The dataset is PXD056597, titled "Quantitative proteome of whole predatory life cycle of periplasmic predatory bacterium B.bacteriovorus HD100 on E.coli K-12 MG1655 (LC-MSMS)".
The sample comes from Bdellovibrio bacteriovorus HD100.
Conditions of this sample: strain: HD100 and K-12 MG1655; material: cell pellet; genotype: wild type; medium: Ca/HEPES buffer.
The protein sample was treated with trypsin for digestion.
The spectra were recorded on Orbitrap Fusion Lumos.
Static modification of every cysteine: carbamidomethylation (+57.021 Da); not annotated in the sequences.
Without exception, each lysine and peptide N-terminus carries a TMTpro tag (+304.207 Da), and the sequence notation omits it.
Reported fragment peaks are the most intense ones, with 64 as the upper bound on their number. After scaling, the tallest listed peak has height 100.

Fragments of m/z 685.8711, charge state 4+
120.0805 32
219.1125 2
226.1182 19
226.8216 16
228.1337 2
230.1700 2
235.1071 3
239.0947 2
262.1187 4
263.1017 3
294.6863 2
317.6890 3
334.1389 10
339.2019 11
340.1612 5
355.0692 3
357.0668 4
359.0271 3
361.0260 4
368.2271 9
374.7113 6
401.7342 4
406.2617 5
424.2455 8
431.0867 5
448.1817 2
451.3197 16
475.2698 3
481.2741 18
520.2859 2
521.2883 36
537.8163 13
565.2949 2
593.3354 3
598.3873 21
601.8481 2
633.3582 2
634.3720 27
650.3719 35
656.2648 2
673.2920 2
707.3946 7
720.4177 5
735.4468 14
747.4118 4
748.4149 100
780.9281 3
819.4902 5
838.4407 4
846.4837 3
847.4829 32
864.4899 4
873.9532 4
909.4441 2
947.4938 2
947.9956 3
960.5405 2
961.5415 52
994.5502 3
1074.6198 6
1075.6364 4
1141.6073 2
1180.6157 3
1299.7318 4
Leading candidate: TDLNVFADFNPQLPEHFK
Match probability: 99%
Elemental formula: C115[13C]14H192N26[15N]4O35 | Calculated monoisotopic mass: 2739.4517 Da | Precursor mass error: +1.3 ppm | Explained intensity: 86% | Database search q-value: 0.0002 | Source protein: Carbohydrate kinase, PfkB family (pfkB, Q6MPV6) | Residues: 97-114 | Species: Bdellovibrio bacteriovorus | Precursor neutral mass: 2739.455 Da | Order not fixed by the main ion series: none
Matched peaks: 120.0805 -> immonium F, 219.1125 -> internal FA, 226.1182 -> internal PQ, 228.1337 -> internal LN, 235.1071 -> internal DF-CO, 262.1187 -> internal FN, 263.1017 -> internal DF, 334.1389 -> internal FAD, 339.2019 -> internal PQL, 340.1612 -> internal NPQ, 368.2271 -> y3^2, 406.2617 -> b1, 448.1817 -> internal ADFN, 451.3197 -> y1, 481.2741 -> y5^2, 521.2883 -> b2, 537.8163 -> y6^2, 565.2949 -> internal PQLPE, 593.3354 -> y7-NH3^2, 598.3873 -> y2, 601.8481 -> y7^2, 634.3720 -> b3, 650.3719 -> y8^2, 707.3946 -> y9^2, 720.4177 -> a4, 735.4468 -> y3, 748.4149 -> b4, 780.9281 -> y10^2, 819.4902 -> a5, 838.4407 -> y11^2, 846.4837 -> y4-H2O, 847.4829 -> b5, 864.4899 -> y4, 873.9532 -> y12^2, 947.4938 -> y13^2, 947.9956 -> y13^2+i, 961.5415 -> y5, 994.5502 -> b6, 1074.6198 -> y6, 1180.6157 -> b8, 1299.7318 -> y8